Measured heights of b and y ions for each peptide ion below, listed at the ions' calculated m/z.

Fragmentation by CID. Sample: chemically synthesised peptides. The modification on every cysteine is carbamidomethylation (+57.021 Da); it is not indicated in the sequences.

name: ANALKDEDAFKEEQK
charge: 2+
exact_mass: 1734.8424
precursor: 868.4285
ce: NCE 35
mz_array: [257.1244, 275.1714, 370.2085, 404.2140, 429.2036, 440.2322, 497.7456, 498.3035, 533.2566, 562.2669, 602.3038, 613.3304, 661.3515, 666.8251, 683.8279, 731.3464, 740.3699, 742.3730, 775.8885, 795.3757, 808.4199, 832.9099, 857.4000, 879.4570, 928.4371, 994.4840, 1075.5055, 1123.5266, 1203.6005, 1238.5536, 1332.6431, 1366.6486, 1461.6857, 1479.7325, 1589.7441]
intensity_array: [18, 7, 10, 8, 2, 1, 2, 14, 24, 2, 3, 45, 46, 5, 12, 19, 33, 23, 22, 38, 24, 15, 78, 68, 14, 27, 40, 56, 29, 100, 11, 44, 40, 3, 1]
ion: ["b3", "y2", "b4", "y3", "b8^2+", "y7^2+", "y8^2+", "b5", "y4", "y9^2+", "b11^2+", "b6", "y5", "b12^2+", "y11^2+", "b13^2+", "y12^2+", "b7", "y13^2+", "b14^2+", "y6", "y14^2+", "b8", "y7", "b9", "y8", "b10", "y9", "b11", "y10", "b12", "y11", "b13", "y12", "b14"]

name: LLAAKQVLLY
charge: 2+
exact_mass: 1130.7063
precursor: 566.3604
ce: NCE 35
mz_array: [182.0812, 227.1754, 295.1652, 298.2125, 362.7394, 369.2496, 408.2493, 419.2815, 453.2764, 475.8235, 497.3446, 507.3177, 509.8184, 625.4032, 635.3763, 724.4716, 763.4713, 834.5084, 837.5557, 905.5455, 950.6397]
intensity_array: [15, 21, 36, 7, 2, 9, 9, 41, 9, 100, 4, 2, 2, 3, 2, 31, 8, 9, 91, 46, 53]
ion: ["y1", "b2", "y2", "b3", "b7^2+", "b4", "y3", "b8^2+", "y8^2+", "b9^2+", "b5", "y4", "y9^2+", "b6", "y5", "b7", "y6", "y7", "b8", "y8", "b9"]

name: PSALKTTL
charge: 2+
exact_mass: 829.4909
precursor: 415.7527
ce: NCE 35
mz_array: [132.1019, 185.0921, 233.1496, 256.1292, 288.1918, 299.6816, 323.7103, 334.1973, 350.2054, 367.2263, 369.2133, 462.2922, 497.3082, 575.3763, 598.3559, 646.4134, 699.4036, 733.4454]
intensity_array: [5, 42, 13, 18, 6, 4, 3, 7, 19, 2, 29, 24, 23, 37, 8, 100, 12, 80]
ion: ["y1", "b2", "y2", "b3", "y5^2+", "b6^2+", "y6^2+", "y3", "b7^2+", "y7^2+", "b4", "y4", "b5", "y5", "b6", "y6", "b7", "y7"]

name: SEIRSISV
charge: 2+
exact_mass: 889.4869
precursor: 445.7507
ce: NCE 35
mz_array: [205.1183, 217.0819, 318.2024, 330.1660, 343.6952, 387.2112, 402.2347, 405.2344, 486.2671, 561.3355, 573.2991, 674.4196, 686.3832, 773.4152]
intensity_array: [54, 25, 1, 11, 6, 20, 2, 7, 8, 17, 5, 53, 100, 36]
ion: ["y2", "b2", "y3", "b3", "b6^2+", "b7^2+", "y7^2+", "y4", "b4", "y5", "b5", "y6", "b6", "b7"]

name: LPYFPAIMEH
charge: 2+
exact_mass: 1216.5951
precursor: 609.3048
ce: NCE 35
mz_array: [211.1441, 285.1194, 349.1705, 374.2074, 416.1598, 422.7047, 504.2364, 521.2758, 529.2439, 552.7628, 600.2810, 689.3657, 697.3338, 844.4022, 933.4903, 1007.4655, 1062.5328, 1104.5183]
intensity_array: [9, 10, 12, 12, 7, 2, 7, 21, 7, 100, 49, 3, 75, 25, 5, 26, 7, 2]
ion: ["b2", "y2", "y6^2+", "b3", "y3", "y7^2+", "y8^2+", "b4", "y4", "y9^2+", "y5", "b6", "y6", "y7", "b8", "y8", "b9", "y9"]

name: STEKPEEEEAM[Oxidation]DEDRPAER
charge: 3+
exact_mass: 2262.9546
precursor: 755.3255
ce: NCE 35
mz_array: [314.6799, 318.1296, 372.1934, 436.7147, 472.2514, 543.2773, 603.2644, 628.3525, 667.7857, 672.3199, 732.3070, 743.3795, 861.3496, 872.4221, 896.8625, 909.8760, 973.9235, 1038.4447, 1045.4287, 1059.4476]
intensity_array: [9, 2, 1, 4, 5, 1, 5, 6, 4, 2, 5, 6, 2, 2, 2, 100, 4, 5, 3, 2]
ion: ["y5^2+", "b3", "y6^2+", "y7^2+", "y4", "b5", "y10^2+", "y5", "y11^2+", "b6", "y12^2+", "y6", "y14^2+", "y7", "b15^2+", "y15^2+", "y16^2+", "y17^2+", "b18^2+", "b9"]

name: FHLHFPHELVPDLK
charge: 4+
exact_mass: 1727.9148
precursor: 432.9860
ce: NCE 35
mz_array: [130.6021, 147.1128, 236.6419, 260.1969, 268.1424, 285.1346, 286.1761, 341.6766, 349.1716, 349.8660, 375.2238, 386.8663, 398.8888, 419.8891, 444.5751, 458.7325, 472.2766, 475.7689, 482.2697, 490.5823, 523.2538, 524.2953, 528.2770, 535.2776, 571.3450, 579.7958, 597.8295, 629.3300, 684.4291, 735.3699]
intensity_array: [2, 4, 26, 69, 5, 4, 5, 7, 6, 1, 2, 27, 7, 39, 2, 9, 80, 1, 4, 48, 15, 14, 5, 10, 6, 70, 5, 100, 2, 3]
ion: ["y2^2+", "y1", "y4^2+", "y2", "b4^2+", "b2", "y5^2+", "b5^2+", "b8^3+", "y9^3+", "y3", "b9^3+", "y10^3+", "b10^3+", "y11^3+", "b7^2+", "y4", "y8^2+", "y12^3+", "b12^3+", "b8^2+", "y9^2+", "b13^3+", "b4", "y5", "b9^2+", "y10^2+", "b10^2+", "y6", "b12^2+"]

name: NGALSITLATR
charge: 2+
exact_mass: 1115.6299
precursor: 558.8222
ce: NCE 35
mz_array: [172.0717, 175.1190, 243.1088, 276.1666, 347.2037, 356.1928, 443.2249, 460.2878, 473.2900, 501.8008, 657.3566, 674.4196, 761.4516, 770.4407, 841.4778, 874.5356, 942.5255, 945.5728]
intensity_array: [6, 12, 51, 13, 18, 35, 11, 17, 3, 2, 7, 30, 100, 6, 7, 71, 4, 5]
ion: ["b2", "y1", "b3", "y2", "y3", "b4", "b5", "y4", "y9^2+", "y10^2+", "b7", "y6", "y7", "b8", "b9", "y8", "b10", "y9"]

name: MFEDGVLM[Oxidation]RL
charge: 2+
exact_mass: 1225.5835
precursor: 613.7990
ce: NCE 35
mz_array: [279.1162, 288.2030, 352.7098, 408.1588, 435.2384, 474.7446, 523.1857, 548.3225, 580.2072, 647.3909, 679.2756, 704.4124, 792.3597, 819.4393, 939.3951, 948.4819, 1095.4962]
intensity_array: [17, 8, 2, 10, 20, 2, 17, 100, 2, 6, 16, 23, 8, 28, 5, 39, 5]
ion: ["b2", "y2", "y6^2+", "b3", "y3", "y8^2+", "b4", "y4", "b5", "y5", "b6", "y6", "b7", "y7", "b8", "y8", "b9"]